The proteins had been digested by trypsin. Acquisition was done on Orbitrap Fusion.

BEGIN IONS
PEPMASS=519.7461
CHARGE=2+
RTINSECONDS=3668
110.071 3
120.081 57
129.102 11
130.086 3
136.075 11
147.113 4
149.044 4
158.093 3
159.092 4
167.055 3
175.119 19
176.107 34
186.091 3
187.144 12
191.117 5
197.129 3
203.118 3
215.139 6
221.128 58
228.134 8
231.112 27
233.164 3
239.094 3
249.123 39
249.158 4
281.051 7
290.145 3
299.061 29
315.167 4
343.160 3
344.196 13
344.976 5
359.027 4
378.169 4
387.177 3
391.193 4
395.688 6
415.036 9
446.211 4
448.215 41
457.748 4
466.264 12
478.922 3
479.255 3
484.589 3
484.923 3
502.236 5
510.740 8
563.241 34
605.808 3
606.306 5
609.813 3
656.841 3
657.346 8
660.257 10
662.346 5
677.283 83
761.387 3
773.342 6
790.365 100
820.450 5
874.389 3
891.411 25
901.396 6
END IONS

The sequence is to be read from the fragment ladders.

At charge 2+, a precursor m/z of 519.7461 gives a neutral mass of 1037.478 Da.

Take water plus a proton (19.018) as the start and read the y series from the C-terminus:
y1 175.119: +156.101 = R
y2 290.145: +115.026 = D
y3 391.193: +101.048 = T
y4 448.215: +57.022 = G
y5 563.241: +115.026 = D
y6 677.283: +114.042 = N
y7 790.365: +113.082 = L/I
y8 891.411: +101.046 = T
Subtract the last y ion from the whole peptide (MH+): 147.07 = F

So the match is FTLNDGTDR, and its mass works out to 1037.478 Da. The mass differences alone cannot distinguish L from I.

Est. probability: 99%
Peak identities:
mz,ion
790.365,y7+
677.283,y6+
221.128,a2+
120.081,immonium F
448.215,y4+
249.123,b2+
563.241,y5+
231.112,b2-H2O+
891.411,y8+
175.119,y1+
344.196,b3-H2O+
187.144,int(TL-CO)
660.257,y6-NH3+
510.740,prec-H2O++
228.134,int(LN)
395.688,y7++
215.139,int(TL)
773.342,y7-NH3+
446.211,y8++
391.193,y3+
343.160,int(LND)
874.389,y8-NH3+
290.145,y2+
158.093,y1-NH3+
387.177,y7-NH3++
197.129,int(TL-H2O)